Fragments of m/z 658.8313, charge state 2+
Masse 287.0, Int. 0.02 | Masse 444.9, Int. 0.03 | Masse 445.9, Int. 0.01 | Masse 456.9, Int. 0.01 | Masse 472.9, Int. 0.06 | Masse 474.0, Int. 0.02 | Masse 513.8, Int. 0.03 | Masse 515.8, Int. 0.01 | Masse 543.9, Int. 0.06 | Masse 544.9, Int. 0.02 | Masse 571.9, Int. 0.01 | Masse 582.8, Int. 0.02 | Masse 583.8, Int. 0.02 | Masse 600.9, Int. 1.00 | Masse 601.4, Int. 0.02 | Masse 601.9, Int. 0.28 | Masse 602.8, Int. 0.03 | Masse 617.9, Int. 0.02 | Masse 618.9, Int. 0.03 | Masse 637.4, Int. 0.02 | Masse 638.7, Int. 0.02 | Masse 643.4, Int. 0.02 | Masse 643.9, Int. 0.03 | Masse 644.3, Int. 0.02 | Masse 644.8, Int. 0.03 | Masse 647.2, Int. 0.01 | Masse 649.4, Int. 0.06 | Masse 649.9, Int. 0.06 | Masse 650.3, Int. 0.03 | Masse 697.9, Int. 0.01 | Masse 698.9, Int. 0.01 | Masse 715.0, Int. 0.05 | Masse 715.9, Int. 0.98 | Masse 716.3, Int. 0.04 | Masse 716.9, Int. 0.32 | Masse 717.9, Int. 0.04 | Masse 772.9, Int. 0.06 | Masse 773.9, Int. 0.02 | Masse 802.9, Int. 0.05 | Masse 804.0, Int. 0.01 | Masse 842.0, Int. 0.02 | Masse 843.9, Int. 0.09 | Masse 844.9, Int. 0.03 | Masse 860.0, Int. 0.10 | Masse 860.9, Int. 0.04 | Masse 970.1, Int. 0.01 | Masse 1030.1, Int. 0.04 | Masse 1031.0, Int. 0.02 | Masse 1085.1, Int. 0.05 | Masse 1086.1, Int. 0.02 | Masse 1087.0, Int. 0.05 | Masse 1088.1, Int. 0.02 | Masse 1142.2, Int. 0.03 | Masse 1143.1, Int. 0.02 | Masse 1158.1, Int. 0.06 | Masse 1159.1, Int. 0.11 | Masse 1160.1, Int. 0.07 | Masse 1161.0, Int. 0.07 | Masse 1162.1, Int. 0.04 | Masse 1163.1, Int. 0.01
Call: (tmt)-GWAGDSGPQGR, 0.85; else other, 0.15
Mods: a TMT 6/10/11-plex tag on the N-terminus
Formula: C53[13C]4H86N17[15N]O18
Calculated monoisotopic mass: 1315.6472 Da
Error: +0.6 ppm
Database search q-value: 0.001
Protein: Collagen alpha-2(IV) chain (COL4A2, P08572)
Position in protein: 1326-1336
Taxon: Homo sapiens
Observed mass: 1315.648 Da
Order not fixed by the main ion series: D5-S6, P8-Q9
Peak identities: 444.9 -> a2, 456.9 -> y4, 472.9 -> b2, 474.0 -> b2 isotope, 513.8 -> y5, 543.9 -> b3, 544.9 -> b3 isotope, 600.9 -> y6 or b4, 649.4 -> p-H2O^2+, 715.9 -> y7, 772.9 -> y8, 773.9 -> y8 isotope, 802.9 -> b6, 804.0 -> b6 isotope, 842.0 -> b7-H2O, 843.9 -> y9, 844.9 -> y9 isotope, 860.0 -> b7, 860.9 -> b7 isotope, 1030.1 -> y10, 1031.0 -> y10 isotope, 1085.1 -> b9, 1086.1 -> b9 isotope, 1142.2 -> b10, 1143.1 -> b10 isotope

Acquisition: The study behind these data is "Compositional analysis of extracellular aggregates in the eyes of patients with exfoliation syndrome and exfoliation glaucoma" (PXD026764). The biological source of the sample is Homo sapiens. Peptides were produced with trypsin as the protease. The mass spectrometer used was Orbitrap Fusion, with CID as the fragmentation method. Fragments were measured at unit resolution, so match them within 0.5 m/z.